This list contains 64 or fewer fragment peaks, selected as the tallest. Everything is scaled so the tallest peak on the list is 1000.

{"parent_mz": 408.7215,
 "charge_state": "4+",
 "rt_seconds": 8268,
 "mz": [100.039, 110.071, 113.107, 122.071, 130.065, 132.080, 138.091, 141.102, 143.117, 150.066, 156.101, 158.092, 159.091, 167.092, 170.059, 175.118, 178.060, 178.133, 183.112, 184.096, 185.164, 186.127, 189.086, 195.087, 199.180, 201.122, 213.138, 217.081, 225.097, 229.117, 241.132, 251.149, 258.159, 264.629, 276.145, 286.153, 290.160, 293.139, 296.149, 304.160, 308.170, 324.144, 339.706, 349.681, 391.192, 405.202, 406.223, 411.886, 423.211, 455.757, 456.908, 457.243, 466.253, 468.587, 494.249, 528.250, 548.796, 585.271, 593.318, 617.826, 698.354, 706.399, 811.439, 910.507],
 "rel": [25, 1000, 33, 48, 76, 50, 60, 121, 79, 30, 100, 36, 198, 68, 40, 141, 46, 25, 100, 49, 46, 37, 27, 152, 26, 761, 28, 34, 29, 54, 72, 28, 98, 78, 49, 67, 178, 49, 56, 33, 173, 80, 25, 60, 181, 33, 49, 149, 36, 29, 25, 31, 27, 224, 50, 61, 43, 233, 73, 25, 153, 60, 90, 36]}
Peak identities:
y1+ +R	175.118
y2+ +E	304.160
y3+ +S	391.192
y4+ +H	528.250
y4++	264.629
y5+ +G	585.271
y5++	293.139
y6+ +L	698.354
y6++	349.681
y7+ +I	811.439
y7++	406.223
y8+ +V	910.507
y8++	455.757
y9++ +W	548.796
y10+++ +H	411.886
y12+++ +GL	468.587
b2+ +DL	229.117
y1-NH3+	158.092
y2-H2O+	286.153
a2+	201.122
internal-GH-CO	167.092
internal-SE-CO	189.086
internal-GH	195.087
internal-SE	217.081
internal-HS	225.097
internal-LH	251.149
internal-HW-CO	296.149
internal-GLH	308.170
internal-HW	324.144
internal-HWV	423.211
internal-GLHW	494.249
immonium H	110.071
immonium W	159.091
Proposed peptides:
1. DLGLHWVILGHSER (confidence 99%)
Backbone bonds with an ion: 11 of 13
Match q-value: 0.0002
Protein: Triosephosphate isomerase (bma-tpi-1, A0A0J9YA50)
Neutral mass: 1630.857 Da

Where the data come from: Taxon: Brugia malayi. Conditions of this sample: material: microfilariae; time: microfilariae; treatment: PNGase F deglycosylation in 18O water; extract: total tryptic peptides (no enrichment). Proteins were subjected to digestion with trypsin. The measurements used Q Exactive as the mass spectrometer and HCD for fragmentation.